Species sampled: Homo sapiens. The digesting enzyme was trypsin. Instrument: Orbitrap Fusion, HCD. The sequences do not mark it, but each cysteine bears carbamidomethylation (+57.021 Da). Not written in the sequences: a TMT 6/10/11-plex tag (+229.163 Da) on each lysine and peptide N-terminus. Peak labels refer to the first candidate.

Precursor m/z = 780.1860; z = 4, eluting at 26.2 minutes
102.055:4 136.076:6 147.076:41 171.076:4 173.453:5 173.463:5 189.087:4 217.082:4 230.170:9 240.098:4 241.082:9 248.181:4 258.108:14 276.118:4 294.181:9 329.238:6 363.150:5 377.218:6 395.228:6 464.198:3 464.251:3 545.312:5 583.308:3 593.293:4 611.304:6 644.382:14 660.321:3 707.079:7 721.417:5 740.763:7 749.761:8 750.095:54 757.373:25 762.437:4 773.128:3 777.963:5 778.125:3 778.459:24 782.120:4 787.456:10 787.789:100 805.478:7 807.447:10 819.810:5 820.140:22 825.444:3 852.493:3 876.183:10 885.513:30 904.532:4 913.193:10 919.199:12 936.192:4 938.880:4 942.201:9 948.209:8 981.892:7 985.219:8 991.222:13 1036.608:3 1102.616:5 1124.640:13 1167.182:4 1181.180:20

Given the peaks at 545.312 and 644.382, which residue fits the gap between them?
A gap of 99.070 fits valine (V), residue mass 99.068.

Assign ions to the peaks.
- y1, 147.076
- y2, 276.118
- y3, 363.150
- y4, 464.198
- y6, 660.321
- y7, 757.373
- y17(3+), 825.444
- b1, 329.238
- b3, 545.312
- b4, 644.382
- b5, 807.447
- b12(3+), 707.079
- b13(2+), 1124.640
- b13(3+), 750.095
- b14(2+), 1181.180
- b14(3+), 787.789
- b15(3+), 820.140
- b16(3+), 852.493
- b17(3+), 885.513
- b18(3+), 919.199
- b19(3+), 948.209
- b20(3+), 991.222
- y2-H2O, 258.108
- int TS-H2O, 171.076
- int TS, 189.087
- int SE, 217.082
- int PPV, 294.181
- int PPVT, 395.228
- int PPVTSE, 611.304
- immonium E, 102.055
- immonium Y, 136.076
- cleaved tag, 230.170

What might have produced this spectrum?
VSEVYPEKEELKELPPVTSEQ [0.99]